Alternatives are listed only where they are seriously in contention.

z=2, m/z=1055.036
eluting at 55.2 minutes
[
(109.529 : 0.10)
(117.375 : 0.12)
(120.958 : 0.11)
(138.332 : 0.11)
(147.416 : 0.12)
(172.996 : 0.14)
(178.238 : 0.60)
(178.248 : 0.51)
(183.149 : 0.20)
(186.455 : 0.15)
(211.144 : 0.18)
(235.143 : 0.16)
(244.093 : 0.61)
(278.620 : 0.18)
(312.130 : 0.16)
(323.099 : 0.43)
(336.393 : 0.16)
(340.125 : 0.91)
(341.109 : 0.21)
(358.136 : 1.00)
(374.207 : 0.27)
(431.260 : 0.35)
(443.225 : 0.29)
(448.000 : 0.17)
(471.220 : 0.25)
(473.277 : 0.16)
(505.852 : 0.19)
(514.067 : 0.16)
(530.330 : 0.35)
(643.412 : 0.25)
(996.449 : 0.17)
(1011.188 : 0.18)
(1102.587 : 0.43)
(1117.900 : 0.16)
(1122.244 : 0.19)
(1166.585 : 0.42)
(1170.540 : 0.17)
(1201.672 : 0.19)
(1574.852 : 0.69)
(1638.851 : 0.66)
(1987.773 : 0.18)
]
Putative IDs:
1. ENNLPIYVFNM(+15.99)DIVGNLK (90%)
PTMs: oxidation on M11
Explained intensity: 60%
Bond coverage: 7 of 17
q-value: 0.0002
Species: Prevotella intermedia
Observed mass: 2108.057 Da
Ions assigned:
- 431.260: y4
- 530.330: y5
- 643.412: y6
- 1166.585: y10
- 1638.851: y14
- 244.093: b2
- 358.136: b3
- 471.220: b4
- 1102.587: y10-CH4SO
- 1574.852: y14-CH4SO
- 340.125: b3-H2O
- 341.109: b3-NH3
- 443.225: a4
- 183.149: internal LP-CO
- 211.144: internal LP
- 374.207: internal PIY
- 473.277: internal PIYV

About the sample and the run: Taxon: Prevotella intermedia ATCC 25611 = DSM 20706. Conditions of this sample: strain: ATCC 25611; medium: brain-heart infusion and tryptic soy broth with hemin, vitamin K and cysteine; time: 24 h growth. Digestion of the proteins employed trypsin. The peptide ions were fragmented by HCD; the mass spectrometer was Orbitrap Fusion Lumos.